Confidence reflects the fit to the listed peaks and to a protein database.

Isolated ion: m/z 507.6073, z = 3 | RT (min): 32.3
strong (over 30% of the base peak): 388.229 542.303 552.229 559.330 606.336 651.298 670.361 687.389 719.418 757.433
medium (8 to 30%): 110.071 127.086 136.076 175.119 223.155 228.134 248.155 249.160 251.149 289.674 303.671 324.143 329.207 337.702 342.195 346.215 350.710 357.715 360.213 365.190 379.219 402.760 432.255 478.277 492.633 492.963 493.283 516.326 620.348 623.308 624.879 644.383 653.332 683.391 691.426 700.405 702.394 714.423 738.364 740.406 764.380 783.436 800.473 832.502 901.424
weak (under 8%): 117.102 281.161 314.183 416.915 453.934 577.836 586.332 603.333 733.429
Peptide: HWGGNVLGPK[+43.0058]SVAR
Confidence in the match: 90%
Other contenders: none found
Chemical formula: C67H105N23O18; Intensity explained: 28%; Cleavages seen: 7 of 13; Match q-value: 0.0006
What each peak is:
110.071 imm. H
175.119 y1
324.143 b2
342.195 y6-NH3^2
350.710 y6^2
379.219 y7^2
432.255 y4
552.229 b5
586.332 y5-NH3
651.298 b6
683.391 y6-NH3
700.405 y6
740.406 y7-NH3
757.433 y7
764.380 b7
901.424 b9-NH3

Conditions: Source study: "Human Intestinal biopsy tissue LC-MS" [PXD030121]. Material from Homo sapiens was analysed. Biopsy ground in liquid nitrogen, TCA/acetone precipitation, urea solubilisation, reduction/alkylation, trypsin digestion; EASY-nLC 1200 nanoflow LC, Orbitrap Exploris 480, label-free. Recorded for this sample: material: colon biopsy tissue; clinical group: severe ulcerative colitis; treatment: none (no infliximab history). Enzymatic digestion was performed using trypsin. Instrument: Orbitrap Exploris 480, HCD.